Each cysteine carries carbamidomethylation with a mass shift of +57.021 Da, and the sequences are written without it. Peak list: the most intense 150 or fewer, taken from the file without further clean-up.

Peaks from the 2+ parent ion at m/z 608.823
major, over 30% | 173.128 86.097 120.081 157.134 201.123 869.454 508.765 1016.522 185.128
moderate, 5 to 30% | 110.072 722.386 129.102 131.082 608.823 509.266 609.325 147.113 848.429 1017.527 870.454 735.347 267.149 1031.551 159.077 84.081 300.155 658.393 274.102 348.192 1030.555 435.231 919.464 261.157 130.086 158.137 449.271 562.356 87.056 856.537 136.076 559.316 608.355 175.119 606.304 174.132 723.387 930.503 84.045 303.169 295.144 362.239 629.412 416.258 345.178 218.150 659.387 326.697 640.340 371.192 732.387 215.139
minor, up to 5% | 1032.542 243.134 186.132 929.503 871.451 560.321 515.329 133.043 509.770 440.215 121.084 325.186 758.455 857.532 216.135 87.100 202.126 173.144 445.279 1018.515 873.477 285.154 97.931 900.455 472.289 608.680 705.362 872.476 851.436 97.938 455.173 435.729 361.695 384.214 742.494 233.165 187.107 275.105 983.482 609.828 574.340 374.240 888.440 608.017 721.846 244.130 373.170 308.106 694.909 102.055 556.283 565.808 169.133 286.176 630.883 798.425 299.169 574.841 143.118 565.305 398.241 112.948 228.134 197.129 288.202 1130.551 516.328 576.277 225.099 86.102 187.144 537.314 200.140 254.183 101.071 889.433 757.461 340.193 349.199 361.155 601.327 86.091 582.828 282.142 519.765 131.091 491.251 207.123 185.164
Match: SLFFCLSSKK
Confidence: firm, 99%
Close rivals: n/a
Mods: only the fixed ones
Formula: C56H89N13O15S
Calculated monoisotopic mass: 1215.6322 Da
Backbone bonds with an ion: 8 of 9
Protein match: Uncharacterized protein (NEMVEDRAFT_v1g236715, A7RX67)
Precursor neutral mass: 1215.631 Da
Labelled peaks:
ion	m/z
imm(K-NH3)	84.081
imm(L/I)	86.097
imm(L/I) iso1	87.100
imm(F)	120.081
imm(F) iso1	121.084
y1-H2O	129.102
y1-NH3	130.086
y1-NH3 iso1	131.091
imm(C(cam))	133.043
y1	147.113
a2	173.128
a2 iso1	174.132
b2	201.123
b2 iso1	202.126
int. SK	216.135
int. FF-CO	267.149
int. FF	295.144
int. FC	308.106
b3	348.192
int. CLS	361.155
y6^2+	361.695
y3	362.239
y7^2+	435.231
y7^2+ iso1	435.729
y4	449.271
int. FFC	455.173
y8^2+	508.765
y8^2+ iso1	509.266
y8^2+ iso2	509.770
y5	562.356
y9^2+	565.305
y9^2+ iso1	565.808
parent^2+	608.823
parent^2+ iso1	609.325
parent^2+ iso2	609.828
y6-NH3	705.362
y6	722.386
y6 iso1	723.387
y7-H2O	851.436
y7	869.454
y7 iso1	870.454
y7 iso2	871.451
y8	1016.522
y8 iso1	1017.527

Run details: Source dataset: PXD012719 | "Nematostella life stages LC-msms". Organism: Nematostella vectensis. The digest was prepared with trypsin. Fragmentation was carried out by HCD, with Q Exactive as the instrument.